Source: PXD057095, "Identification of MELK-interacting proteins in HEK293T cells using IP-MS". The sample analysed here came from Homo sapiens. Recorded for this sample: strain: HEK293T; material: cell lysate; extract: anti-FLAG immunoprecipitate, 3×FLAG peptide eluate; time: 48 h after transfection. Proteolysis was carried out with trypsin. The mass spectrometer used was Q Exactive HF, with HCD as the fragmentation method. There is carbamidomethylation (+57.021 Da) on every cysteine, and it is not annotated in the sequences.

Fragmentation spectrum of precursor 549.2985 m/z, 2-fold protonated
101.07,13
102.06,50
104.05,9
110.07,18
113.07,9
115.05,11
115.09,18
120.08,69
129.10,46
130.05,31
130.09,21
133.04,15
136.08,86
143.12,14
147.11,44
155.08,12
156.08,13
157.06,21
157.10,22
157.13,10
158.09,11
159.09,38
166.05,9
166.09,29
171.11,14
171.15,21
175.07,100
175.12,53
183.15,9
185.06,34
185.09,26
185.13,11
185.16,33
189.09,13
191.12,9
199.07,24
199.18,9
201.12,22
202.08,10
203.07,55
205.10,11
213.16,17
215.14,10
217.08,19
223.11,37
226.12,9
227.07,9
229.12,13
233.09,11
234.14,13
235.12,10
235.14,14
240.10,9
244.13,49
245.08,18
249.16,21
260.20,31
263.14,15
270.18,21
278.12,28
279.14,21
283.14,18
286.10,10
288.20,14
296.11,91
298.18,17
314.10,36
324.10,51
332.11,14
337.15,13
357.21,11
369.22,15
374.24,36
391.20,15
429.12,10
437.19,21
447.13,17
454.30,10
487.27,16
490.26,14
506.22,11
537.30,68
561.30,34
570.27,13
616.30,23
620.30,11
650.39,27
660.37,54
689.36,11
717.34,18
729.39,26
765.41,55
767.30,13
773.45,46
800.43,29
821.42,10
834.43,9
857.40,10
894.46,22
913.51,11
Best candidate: SPLALETPNR [0.90]
Modified residues: none; Calculated monoisotopic mass: 1096.5877 Da; Error: -4.8 ppm; Share of listed intensity explained: 13%; Backbone bonds with an ion: 6 of 9; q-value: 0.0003; Measured neutral mass: 1096.582 Da; Residues the ladder does not order: S1-P2, T7-N9
Fragment annotation:
| m/z | ion |
|---|---|
| 102.06 | imm. E |
| 157.10 | a2+ |
| 158.09 | y1-NH3+ |
| 175.12 | y1+ |
| 185.09 | b2+ |
| 270.18 | a3+ |
| 298.18 | b3+ |
| 369.22 | b4+ |
| 487.27 | y4+ |
| 616.30 | y5+ |
| 729.39 | y6+ |
| 800.43 | y7+ |
| 913.51 | y8+ |